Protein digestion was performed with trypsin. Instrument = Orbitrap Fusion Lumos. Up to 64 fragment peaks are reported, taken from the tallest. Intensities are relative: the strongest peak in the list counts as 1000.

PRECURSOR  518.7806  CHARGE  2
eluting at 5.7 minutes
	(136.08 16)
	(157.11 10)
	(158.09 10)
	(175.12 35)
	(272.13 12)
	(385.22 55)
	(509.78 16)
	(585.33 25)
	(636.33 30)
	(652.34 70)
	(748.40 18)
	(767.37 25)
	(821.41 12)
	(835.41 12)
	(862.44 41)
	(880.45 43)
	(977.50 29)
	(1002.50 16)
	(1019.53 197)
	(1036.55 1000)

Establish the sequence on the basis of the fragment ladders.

Charge 2+ and m/z 518.7806 put the neutral mass of the precursor at 1035.547 Da.

y series, reading in from the C-terminus, initial value water plus a proton (19.018):
y1 175.12: +156.10 = R
y? 652.34: +477.22 = an unassigned stretch
y? 767.37: +115.03 = D
y? 880.45: +113.08 = L/I
Whole peptide (MH+) minus the last y ion: 156.10 = R

Beginning at a proton (1.007), read the b ions from the N-terminus:
b? 385.22: +384.21 = an unassigned stretch
b? 585.33: +200.11 = a gap (could be L/I + S, or T + V, in either order)
b? 748.40: +163.07 = Y
b? 862.44: +114.04 = N
Going from the last b ion to the whole peptide (MH+ minus water): 156.10 = R

Result: RLD<200.11>YNR, incomplete where a mass is shown. L stands for leucine or isoleucine, which have the same mass.

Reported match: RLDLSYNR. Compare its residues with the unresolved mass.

LS accounts for the 200.11 gap (calc. 200.116).
Peptide mass: 1035.546 Da (calculated).

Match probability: 0.99
Interpreted peaks: 136.08 [imm Y], 157.11 [y1-H2O+], 158.09 [y1-NH3+], 175.12 [y1+], 272.13 [y2-NH3+], 385.22 [b3+], 509.78 [precursor-H2O++], 585.33 [b5+], 652.34 [y5+], 748.40 [b6+], 767.37 [y6+], 862.44 [b7+], 880.45 [y7+], 1036.55 [precursor+]